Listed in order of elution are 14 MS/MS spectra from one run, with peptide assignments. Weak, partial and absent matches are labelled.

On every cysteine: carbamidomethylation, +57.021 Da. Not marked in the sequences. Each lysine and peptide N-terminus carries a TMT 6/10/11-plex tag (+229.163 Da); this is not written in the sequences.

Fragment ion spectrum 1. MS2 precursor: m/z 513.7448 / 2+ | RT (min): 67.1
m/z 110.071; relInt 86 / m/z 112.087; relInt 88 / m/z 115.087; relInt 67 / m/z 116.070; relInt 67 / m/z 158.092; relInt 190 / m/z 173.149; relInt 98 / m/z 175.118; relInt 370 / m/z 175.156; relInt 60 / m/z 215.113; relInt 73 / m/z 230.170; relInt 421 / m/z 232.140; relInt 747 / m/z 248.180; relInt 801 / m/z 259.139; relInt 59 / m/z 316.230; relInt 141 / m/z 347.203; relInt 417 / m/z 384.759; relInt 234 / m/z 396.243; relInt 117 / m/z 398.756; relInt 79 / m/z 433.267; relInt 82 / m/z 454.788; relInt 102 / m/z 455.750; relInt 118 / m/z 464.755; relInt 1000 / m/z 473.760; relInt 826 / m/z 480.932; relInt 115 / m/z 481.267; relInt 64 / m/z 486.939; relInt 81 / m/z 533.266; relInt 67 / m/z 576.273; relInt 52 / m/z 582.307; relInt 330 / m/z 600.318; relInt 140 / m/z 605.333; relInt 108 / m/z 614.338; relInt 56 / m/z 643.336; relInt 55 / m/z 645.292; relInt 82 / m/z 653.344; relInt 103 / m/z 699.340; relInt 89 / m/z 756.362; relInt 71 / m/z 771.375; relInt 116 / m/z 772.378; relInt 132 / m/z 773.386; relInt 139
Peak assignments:
175.118,y1
347.203,y3
533.266,y5
158.092,y1-NH3
259.139,y2-NH3
396.243,b2-H3PO4
582.307,b4-H3PO4
653.344,b5-H3PO4
464.755,prec-H3PO4 2+
112.087,imm. R-NH3
230.170,tag ion
Matches: {"PS[Phospho]ADATR": 0.99}
Modifications: phosphorylation on S2
Error: +0.5 ppm
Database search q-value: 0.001

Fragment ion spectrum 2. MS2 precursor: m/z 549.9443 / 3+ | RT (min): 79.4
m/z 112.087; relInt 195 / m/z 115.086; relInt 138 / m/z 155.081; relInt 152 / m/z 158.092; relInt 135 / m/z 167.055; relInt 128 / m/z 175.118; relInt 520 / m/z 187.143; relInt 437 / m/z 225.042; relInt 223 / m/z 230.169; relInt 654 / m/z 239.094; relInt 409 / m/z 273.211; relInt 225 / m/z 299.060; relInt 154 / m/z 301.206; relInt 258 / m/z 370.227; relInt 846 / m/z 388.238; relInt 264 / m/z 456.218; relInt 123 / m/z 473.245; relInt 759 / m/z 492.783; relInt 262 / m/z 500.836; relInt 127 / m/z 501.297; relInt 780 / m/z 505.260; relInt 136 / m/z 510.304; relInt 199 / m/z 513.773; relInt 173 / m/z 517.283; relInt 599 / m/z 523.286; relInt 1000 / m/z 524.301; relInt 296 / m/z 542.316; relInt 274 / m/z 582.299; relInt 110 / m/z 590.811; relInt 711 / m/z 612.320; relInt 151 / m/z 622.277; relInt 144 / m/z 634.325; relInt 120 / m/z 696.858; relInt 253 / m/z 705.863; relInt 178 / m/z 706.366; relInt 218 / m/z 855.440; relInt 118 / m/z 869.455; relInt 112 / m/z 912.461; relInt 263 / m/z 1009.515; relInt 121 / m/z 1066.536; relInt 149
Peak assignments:
175.118,y1
473.245,y5
513.773,y11 2+
590.811,y13 2+
301.206,b1
622.277,b4
158.092,y1-NH3
456.218,y5-NH3
612.320,y6-NH3
855.440,y9-NH3
912.461,y10-NH3
1009.515,y11-NH3
505.260,y11-NH3 2+
1066.536,y12-NH3
582.299,y13-NH3 2+
370.227,b2-H3PO4
524.301,b4-H3PO4
273.211,a1
517.283,prec-H3PO4 3+
155.081,int PG
112.087,imm. R-NH3
230.169,tag ion
Matches: {"AS[Phospho]PGPGGSVRPGSGR": 0.90}
Modifications: phosphorylation on S2
Error: +1.1 ppm
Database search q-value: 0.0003

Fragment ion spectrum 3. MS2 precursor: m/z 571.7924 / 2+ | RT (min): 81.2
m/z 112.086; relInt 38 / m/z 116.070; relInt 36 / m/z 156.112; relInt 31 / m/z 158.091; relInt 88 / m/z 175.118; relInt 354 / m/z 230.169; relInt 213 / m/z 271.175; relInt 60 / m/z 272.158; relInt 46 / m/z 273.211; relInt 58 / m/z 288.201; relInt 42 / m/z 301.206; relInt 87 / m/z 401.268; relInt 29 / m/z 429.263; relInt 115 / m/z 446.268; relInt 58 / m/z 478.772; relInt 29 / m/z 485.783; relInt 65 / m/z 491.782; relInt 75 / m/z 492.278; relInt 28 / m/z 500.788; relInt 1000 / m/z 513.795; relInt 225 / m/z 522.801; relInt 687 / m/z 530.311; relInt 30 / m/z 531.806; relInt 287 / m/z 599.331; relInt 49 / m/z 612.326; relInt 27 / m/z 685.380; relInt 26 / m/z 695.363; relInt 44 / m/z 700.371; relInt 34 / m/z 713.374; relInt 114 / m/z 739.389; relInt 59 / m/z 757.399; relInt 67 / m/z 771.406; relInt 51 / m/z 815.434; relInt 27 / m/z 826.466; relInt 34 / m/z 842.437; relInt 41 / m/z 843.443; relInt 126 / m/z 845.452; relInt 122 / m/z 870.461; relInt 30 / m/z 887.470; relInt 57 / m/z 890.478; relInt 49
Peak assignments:
175.118,y1
288.201,y2
446.268,y4
301.206,b1
429.263,b2
530.311,b3
158.091,y1-NH3
271.175,y2-NH3
599.331,b4-H3PO4
757.399,b6-H3PO4
273.211,a1
401.268,a2
522.801,prec-H3PO4 2+
272.158,int GTL
112.086,imm. R-NH3
230.169,tag ion
Matches: {"AQTS[Phospho]GTLR": 0.95}
Modifications: phosphorylation on S4
Error: +0.6 ppm

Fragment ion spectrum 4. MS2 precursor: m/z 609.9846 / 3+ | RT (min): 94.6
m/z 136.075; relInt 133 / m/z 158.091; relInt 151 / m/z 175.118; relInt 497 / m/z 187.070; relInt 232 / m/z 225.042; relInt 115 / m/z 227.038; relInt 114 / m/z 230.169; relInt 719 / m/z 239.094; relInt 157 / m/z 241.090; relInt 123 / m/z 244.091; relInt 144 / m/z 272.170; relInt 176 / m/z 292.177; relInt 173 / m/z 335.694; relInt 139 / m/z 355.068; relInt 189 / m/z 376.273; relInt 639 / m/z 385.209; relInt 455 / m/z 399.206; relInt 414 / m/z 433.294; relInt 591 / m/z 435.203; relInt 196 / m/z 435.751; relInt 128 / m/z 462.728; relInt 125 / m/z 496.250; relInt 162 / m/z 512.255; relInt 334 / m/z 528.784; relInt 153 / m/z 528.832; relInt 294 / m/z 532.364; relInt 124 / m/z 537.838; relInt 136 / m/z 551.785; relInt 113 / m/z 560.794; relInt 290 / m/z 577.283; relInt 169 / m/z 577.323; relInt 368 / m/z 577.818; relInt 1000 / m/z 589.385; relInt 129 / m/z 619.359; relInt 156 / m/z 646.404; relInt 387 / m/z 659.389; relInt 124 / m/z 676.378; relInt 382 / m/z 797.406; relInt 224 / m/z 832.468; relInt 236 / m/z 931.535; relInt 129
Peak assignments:
376.273,y1
532.364,y3
589.385,y4
646.404,y5
832.468,y7
931.535,y8
292.177,b3-H3PO4 2+
335.694,b4-H3PO4 2+
577.323,prec-H3PO4 3+
244.091,int GEG
230.169,tag ion
Matches: {"RQS[Phospho]SEVGEGGGVK": 0.85, "RQSS[Phospho]EVGEGGGVK": 0.10}
Modifications: phosphorylation on S3
Error: +1.4 ppm

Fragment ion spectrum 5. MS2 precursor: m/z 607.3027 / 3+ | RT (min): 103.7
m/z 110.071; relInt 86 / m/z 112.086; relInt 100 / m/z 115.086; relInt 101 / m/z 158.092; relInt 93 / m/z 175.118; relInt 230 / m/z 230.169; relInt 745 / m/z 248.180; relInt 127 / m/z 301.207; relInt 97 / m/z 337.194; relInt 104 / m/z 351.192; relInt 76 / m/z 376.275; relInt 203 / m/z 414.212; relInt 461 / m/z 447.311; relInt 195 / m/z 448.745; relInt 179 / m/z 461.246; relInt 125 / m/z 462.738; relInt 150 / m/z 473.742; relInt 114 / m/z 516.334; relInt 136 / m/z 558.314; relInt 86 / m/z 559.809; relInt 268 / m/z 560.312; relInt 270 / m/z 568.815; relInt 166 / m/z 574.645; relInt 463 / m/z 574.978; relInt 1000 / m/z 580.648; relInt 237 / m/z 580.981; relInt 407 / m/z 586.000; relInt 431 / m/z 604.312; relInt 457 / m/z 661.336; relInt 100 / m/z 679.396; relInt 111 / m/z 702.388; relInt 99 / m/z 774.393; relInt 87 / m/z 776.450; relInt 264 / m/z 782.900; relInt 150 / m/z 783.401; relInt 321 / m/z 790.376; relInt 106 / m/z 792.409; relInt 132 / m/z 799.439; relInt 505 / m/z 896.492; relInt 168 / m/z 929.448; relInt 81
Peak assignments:
376.275,y1
447.311,y2
301.207,b1
604.312,b4
661.336,b5
790.376,b6
473.742,b7 2+
516.334,y3-H3PO4
679.396,y4-H3PO4
776.450,y5-H3PO4
559.809,y8-H3PO4 2+
929.448,b7-NH3
574.645,prec-H3PO4 3+
112.086,imm. R-NH3
230.169,tag ion
560.312,y8-H3PO4 2+ isotope
Matches: {"ASTDGERPYS[Phospho]AK": 0.99}
Modifications: phosphorylation on S10
Error: -3.1 ppm

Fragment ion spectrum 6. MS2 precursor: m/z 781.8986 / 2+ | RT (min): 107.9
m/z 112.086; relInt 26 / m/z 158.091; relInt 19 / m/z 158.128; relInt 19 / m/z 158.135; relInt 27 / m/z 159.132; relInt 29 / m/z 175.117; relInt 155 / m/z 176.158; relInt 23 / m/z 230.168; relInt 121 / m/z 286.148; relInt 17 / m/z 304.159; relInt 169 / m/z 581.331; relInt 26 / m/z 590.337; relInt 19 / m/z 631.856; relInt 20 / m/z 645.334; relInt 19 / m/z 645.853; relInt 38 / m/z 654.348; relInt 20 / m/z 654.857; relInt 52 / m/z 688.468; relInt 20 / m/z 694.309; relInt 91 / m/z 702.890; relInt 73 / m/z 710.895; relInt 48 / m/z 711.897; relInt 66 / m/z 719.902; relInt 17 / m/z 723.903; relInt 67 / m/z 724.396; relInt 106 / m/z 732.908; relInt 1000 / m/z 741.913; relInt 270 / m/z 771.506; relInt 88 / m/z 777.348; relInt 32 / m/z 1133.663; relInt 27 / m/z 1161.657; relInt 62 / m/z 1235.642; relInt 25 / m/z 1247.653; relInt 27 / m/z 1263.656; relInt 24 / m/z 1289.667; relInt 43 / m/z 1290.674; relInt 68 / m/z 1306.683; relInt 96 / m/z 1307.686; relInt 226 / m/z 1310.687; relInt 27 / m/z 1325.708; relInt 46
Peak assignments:
175.117,y1
304.159,y2
694.309,y6
688.468,b2
158.091,y1-NH3
286.148,y2-H2O
777.348,y7-H3PO4
771.506,b3-H3PO4
1161.657,b7-H3PO4
581.331,b7-H3PO4 2+
645.853,b8-H3PO4 2+
732.908,prec-H3PO4 2+
112.086,imm. R-NH3
230.168,tag ion
Matches: {"TKT[Phospho]GGFEER": 0.90}
Modifications: phosphorylation on T3
Error: -5.2 ppm
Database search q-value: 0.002

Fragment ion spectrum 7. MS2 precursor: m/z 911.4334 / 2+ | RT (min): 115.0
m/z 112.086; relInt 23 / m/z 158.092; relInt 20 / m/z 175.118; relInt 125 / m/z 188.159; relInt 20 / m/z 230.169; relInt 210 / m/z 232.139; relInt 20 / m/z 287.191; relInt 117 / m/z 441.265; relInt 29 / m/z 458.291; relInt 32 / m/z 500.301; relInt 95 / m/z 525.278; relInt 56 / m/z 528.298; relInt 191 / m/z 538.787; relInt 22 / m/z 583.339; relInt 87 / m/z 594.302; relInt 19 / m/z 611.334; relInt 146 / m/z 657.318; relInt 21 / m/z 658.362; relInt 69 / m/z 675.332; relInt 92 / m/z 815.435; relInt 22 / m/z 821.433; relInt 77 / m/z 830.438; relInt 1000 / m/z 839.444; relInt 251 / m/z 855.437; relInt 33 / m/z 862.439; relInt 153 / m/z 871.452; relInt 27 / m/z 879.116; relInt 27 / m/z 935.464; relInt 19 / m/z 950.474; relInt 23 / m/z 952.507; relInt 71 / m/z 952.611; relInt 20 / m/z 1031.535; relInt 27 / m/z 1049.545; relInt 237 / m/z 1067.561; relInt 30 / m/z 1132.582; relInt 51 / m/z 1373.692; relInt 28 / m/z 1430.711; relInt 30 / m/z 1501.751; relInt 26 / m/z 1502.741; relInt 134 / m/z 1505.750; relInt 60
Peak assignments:
175.118,y1
232.139,y2
658.362,y6
287.191,b1
441.265,b3
528.298,b4
675.332,b5
158.092,y1-NH3
855.437,y9-H3PO4
1049.545,y11-H3PO4
525.278,y11-H3PO4 2+
611.334,b5-CH4SO
657.318,b5-H2O
500.301,a4
862.439,prec-H3PO4 2+
112.086,imm. R-NH3
230.169,tag ion
Matches: {"GPGSM[Oxidation]PPGAS[Phospho]GQLQGR": 0.99}
Modifications: oxidation on M5 and phosphorylation on S10
Error: +4.3 ppm
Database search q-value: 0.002

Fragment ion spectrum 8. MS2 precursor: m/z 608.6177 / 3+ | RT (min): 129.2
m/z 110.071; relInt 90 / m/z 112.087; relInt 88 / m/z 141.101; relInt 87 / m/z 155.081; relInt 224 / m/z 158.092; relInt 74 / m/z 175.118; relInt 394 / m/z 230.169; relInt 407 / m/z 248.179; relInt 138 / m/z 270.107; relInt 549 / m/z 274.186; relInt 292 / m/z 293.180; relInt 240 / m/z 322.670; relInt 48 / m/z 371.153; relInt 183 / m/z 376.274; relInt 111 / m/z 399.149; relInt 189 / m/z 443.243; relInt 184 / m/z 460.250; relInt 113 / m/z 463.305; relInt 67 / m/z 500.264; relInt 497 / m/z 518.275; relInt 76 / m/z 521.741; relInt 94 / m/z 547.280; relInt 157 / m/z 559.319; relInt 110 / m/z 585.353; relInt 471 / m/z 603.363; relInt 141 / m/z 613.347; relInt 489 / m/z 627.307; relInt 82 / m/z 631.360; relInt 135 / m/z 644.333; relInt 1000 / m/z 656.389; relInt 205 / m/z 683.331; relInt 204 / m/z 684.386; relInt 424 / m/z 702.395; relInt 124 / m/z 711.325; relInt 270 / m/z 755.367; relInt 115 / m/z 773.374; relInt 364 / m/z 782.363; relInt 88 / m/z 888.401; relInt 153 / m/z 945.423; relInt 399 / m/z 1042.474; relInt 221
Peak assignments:
175.118,y1
274.186,y2
460.250,y4
547.280,y5
644.333,y6
322.670,y6 2+
773.374,y7
888.401,y8
945.423,y9
1042.474,y10
521.741,y10 2+
711.325,b5
782.363,b6
158.092,y1-NH3
627.307,y6-NH3
755.367,y7-H2O
443.243,b3-H3PO4
500.264,b4-H3PO4
613.347,b5-H3PO4
684.386,b6-H3PO4
683.331,a5
155.081,int PG
270.107,int PGD
371.153,int EPSG
399.149,int PGDE
112.087,imm. R-NH3
230.169,tag ion
Matches: {"SGS[Phospho]GLAPGDEPSGEVR": 0.80, "S[Phospho]GSGLAPGDEPSGEVR": 0.20}

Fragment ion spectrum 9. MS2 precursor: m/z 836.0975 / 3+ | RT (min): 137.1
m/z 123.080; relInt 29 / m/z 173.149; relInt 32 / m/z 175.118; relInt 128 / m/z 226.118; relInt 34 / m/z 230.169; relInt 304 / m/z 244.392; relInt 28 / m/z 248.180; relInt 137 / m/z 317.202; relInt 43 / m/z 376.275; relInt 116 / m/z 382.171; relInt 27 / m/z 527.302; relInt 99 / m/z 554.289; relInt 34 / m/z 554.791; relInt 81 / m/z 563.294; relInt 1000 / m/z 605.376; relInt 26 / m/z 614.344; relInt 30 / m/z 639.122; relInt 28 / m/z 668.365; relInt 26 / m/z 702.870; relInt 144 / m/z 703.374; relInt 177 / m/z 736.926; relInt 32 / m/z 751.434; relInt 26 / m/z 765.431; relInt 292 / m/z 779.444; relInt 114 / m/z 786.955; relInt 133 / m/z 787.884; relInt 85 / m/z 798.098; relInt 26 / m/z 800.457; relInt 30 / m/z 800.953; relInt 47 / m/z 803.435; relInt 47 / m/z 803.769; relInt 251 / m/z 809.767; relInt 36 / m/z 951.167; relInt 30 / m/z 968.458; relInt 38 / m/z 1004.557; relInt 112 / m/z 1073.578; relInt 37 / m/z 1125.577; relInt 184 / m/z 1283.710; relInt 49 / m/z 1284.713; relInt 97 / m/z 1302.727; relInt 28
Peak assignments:
376.275,y1
605.376,y3
779.444,y5
1004.557,y7
317.202,b1
1125.577,b10
563.294,b10 2+
668.365,b12 2+
1073.578,y8-H3PO4
1283.710,y10-H3PO4
614.344,b4-NH3
554.289,b10-H2O 2+
702.870,b13-H3PO4 2+
803.435,prec-H3PO4 3+
226.118,int PQ
230.169,tag ion
703.374,b13-H3PO4 2+ isotope
Matches: {"SSARPGAGPDPLS[Phospho]PQSSTQK": 0.90}
Modifications: phosphorylation on S13
Error: +3.0 ppm
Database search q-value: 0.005

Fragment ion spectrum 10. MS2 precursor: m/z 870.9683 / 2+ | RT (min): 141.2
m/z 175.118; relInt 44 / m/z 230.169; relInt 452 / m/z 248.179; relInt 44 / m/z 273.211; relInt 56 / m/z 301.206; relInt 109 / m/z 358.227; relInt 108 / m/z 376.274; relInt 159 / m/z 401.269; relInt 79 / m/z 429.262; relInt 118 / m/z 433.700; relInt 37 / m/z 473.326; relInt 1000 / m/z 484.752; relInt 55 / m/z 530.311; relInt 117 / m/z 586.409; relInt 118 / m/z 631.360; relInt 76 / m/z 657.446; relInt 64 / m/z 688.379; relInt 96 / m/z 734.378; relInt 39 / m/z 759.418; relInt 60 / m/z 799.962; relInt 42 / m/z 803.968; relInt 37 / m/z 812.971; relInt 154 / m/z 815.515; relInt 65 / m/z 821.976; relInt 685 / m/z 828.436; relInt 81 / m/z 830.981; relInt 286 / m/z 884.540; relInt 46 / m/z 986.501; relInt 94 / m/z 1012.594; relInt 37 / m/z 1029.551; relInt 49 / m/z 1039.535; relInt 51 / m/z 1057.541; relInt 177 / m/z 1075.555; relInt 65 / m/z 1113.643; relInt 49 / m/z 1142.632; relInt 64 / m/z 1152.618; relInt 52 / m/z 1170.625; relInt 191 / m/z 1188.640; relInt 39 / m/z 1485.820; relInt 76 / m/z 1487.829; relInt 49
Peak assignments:
376.274,y1
473.326,y2
586.409,y3
657.446,y4
815.515,y6
301.206,b1
358.227,b2
429.262,b3
530.311,b4
631.360,b5
688.379,b6
759.418,b7
884.540,y7-H3PO4
1012.594,y9-H3PO4
1113.643,y10-H3PO4
828.436,b8-H3PO4
986.501,b10-H3PO4
1057.541,b11-H3PO4
1170.625,b12-H3PO4
273.211,a1
401.269,a3
821.976,prec-H3PO4 2+
230.169,tag ion
Matches: {"AGATTGAS[Phospho]GTALPK": 0.95}
Modifications: phosphorylation on S8
Error: -0.2 ppm

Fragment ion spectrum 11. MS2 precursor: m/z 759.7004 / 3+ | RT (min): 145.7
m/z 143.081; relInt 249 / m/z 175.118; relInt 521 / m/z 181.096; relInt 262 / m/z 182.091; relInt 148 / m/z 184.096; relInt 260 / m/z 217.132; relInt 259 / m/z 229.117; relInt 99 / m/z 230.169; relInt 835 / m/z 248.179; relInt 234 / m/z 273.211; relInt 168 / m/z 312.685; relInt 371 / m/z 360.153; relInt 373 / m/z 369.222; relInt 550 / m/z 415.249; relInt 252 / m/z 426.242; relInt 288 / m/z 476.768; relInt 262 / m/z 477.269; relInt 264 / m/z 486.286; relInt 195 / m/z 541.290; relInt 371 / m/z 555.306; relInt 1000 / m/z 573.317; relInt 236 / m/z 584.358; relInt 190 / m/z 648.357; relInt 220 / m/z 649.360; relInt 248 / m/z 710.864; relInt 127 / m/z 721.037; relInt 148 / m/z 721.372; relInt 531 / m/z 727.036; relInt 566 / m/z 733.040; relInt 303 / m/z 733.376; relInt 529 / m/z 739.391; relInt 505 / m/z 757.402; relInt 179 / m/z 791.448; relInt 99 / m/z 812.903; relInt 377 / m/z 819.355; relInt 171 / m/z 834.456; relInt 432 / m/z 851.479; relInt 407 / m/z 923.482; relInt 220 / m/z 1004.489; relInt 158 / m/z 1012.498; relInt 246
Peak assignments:
175.118,y1
369.222,y3
851.479,y8
426.242,y8 2+
476.768,y9 2+
541.290,y10 2+
812.903,y15 2+
415.249,b3
486.286,b4
834.456,y8-NH3
555.306,b5-H3PO4
739.391,b7-H3PO4
819.355,b7-H2O
273.211,a1
727.036,prec-H3PO4 3+
360.153,int PFD
230.169,tag ion
477.269,y9 2+ isotope
Matches: {"AGGAS[Phospho]PSPFDETPASARPPR": 0.80, "AGGASPS[Phospho]PFDETPASARPPR": 0.10}

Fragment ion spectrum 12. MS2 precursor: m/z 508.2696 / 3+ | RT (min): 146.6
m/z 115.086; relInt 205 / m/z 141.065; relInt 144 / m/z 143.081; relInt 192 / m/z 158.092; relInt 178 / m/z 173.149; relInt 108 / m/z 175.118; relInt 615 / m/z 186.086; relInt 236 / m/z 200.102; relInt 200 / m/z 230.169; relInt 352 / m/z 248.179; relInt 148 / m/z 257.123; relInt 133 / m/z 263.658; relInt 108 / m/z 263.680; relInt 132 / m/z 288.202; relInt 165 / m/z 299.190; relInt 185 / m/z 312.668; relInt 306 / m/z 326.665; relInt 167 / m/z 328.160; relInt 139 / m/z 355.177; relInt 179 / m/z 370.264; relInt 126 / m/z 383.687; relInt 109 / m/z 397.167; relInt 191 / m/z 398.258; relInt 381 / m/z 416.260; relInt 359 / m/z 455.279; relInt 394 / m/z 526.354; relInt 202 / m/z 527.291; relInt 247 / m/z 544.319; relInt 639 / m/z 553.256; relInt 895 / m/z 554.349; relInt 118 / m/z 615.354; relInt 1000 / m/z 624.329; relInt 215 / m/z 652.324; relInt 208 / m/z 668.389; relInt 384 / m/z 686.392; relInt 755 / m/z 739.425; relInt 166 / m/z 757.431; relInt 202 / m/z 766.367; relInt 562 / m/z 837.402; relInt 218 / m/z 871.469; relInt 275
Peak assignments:
175.118,y1
288.202,y2
416.260,y3
544.319,y4
615.354,y5
686.392,y6
757.431,y7
871.469,y9
397.167,b1
553.256,b3
652.324,b4
766.367,b6
837.402,b7
158.092,y1-NH3
527.291,y4-NH3
398.258,b2-H3PO4
455.279,b3-H3PO4
554.349,b4-H3PO4
668.389,b6-H3PO4
739.425,b7-H3PO4
624.329,a4
115.086,int AA-CO
143.081,int AA
186.086,int GGA
200.102,int AQ
257.123,int QQ
328.160,int AQQ
230.169,tag ion
Matches: {"S[Phospho]VGVGGAAAQQLR": 0.99}
Modifications: phosphorylation on S1
Error: +0.1 ppm
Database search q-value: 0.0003

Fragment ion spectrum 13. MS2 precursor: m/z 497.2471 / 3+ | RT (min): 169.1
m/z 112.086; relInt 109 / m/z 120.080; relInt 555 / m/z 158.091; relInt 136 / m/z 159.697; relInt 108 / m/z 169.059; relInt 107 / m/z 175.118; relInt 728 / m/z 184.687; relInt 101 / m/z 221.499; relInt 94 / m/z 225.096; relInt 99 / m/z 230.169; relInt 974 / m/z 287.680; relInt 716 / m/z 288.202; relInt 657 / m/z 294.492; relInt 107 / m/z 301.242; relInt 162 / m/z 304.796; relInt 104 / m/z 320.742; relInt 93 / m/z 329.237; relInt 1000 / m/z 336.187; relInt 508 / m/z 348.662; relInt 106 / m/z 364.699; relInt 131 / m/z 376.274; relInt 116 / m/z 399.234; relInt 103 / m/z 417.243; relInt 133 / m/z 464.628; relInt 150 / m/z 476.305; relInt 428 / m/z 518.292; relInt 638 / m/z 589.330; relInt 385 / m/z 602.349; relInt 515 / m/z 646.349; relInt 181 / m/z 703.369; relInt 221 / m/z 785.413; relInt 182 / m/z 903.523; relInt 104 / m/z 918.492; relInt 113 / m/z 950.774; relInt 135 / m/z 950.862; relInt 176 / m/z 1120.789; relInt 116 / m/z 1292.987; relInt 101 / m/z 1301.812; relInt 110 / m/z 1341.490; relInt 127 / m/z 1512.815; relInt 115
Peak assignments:
175.118,y1
288.202,y2
417.243,y3
518.292,y4
589.330,y5
646.349,y6
703.369,y7
329.237,b1
476.305,b2
158.091,y1-NH3
399.234,y3-H2O
602.349,b4-H3PO4
301.242,a1
112.086,imm. R-NH3
120.080,imm. F
230.169,tag ion
Matches: {"VFS[Phospho]GSGGATELR": 0.65, "VFSGS[Phospho]GGATELR": 0.30}

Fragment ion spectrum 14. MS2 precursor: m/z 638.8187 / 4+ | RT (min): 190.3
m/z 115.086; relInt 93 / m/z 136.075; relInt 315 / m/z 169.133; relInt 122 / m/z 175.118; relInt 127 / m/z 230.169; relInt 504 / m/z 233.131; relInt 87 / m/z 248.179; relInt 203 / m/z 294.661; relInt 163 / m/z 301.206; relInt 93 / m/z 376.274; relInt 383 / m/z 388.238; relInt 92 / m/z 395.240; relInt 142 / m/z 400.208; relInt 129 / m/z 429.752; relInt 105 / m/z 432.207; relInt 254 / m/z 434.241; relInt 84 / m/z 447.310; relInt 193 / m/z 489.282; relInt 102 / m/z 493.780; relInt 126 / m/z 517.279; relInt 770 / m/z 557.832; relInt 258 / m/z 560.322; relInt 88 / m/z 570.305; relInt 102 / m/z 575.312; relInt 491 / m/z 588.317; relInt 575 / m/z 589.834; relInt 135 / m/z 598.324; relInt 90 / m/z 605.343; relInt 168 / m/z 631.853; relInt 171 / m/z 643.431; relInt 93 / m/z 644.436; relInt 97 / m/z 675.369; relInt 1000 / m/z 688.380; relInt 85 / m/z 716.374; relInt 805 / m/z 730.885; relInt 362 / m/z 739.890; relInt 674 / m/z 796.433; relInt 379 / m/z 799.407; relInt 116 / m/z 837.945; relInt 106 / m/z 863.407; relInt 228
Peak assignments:
376.274,y1
395.240,y4 2+
301.206,b1
388.238,b2
517.279,b3
588.317,b4
716.374,b5
863.407,b6
429.752,y5-H3PO4 2+
493.780,y6-H3PO4 2+
575.312,y7-H3PO4 2+
631.853,y8-H3PO4 2+
675.369,y9-H3PO4 2+
739.890,y10-H3PO4 2+
796.433,y11-H3PO4 2+
570.305,b4-H2O
799.407,b6-CH4SO
489.282,a3
560.322,a4
688.380,a5
136.075,imm. Y
230.169,tag ion
Matches: {"ASEAQM[Oxidation]LESLYQS[Phospho]ERQK": 0.99}
Modifications: oxidation on M6 and phosphorylation on S13
Error: +2.4 ppm

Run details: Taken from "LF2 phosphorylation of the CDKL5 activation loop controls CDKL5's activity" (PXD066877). Sample: Chlamydomonas reinhardtii. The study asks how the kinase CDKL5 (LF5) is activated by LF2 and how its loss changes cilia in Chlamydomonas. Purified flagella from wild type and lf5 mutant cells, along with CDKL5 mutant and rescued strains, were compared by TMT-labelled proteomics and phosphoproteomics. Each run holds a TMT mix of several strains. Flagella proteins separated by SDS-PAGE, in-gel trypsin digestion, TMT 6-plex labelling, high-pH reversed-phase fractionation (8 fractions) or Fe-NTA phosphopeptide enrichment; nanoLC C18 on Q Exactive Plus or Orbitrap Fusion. The protease used was trypsin. Tandem mass spectra were obtained by HCD.